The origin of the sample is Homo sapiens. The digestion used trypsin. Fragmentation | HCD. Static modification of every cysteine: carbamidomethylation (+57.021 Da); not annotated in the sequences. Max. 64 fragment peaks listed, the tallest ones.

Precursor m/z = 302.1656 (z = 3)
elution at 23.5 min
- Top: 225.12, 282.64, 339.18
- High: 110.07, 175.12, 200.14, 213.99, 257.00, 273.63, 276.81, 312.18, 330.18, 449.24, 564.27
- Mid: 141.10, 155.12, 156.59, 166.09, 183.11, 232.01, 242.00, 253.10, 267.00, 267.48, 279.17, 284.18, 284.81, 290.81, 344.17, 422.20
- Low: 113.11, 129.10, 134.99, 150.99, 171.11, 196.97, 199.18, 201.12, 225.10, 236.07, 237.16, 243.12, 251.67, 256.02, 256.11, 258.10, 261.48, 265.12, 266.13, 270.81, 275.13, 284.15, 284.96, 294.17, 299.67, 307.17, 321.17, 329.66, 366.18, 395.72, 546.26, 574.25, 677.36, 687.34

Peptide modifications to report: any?
No, none.

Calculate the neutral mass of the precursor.
903.475 Da = 3 × (m/z − 1.00728).

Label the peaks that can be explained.
- y1, 175.12
- y2, 312.18
- y2++, 156.59
- y3, 449.24
- y3++, 225.12
- y4, 564.27
- y4++, 282.64
- y5, 677.36
- y5++, 339.18
- y6++, 395.72
- y2-H2O, 294.17
- y4-H2O, 546.26
- y4-H2O++, 273.63
- y5-H2O++, 330.18
- a2, 200.14
- internal-DH-CO, 225.10
- internal-DH, 253.10
- internal-HH, 275.13
- internal-LDH, 366.18
- immonium H, 110.07

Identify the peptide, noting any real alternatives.
  NLLDHHR - 99%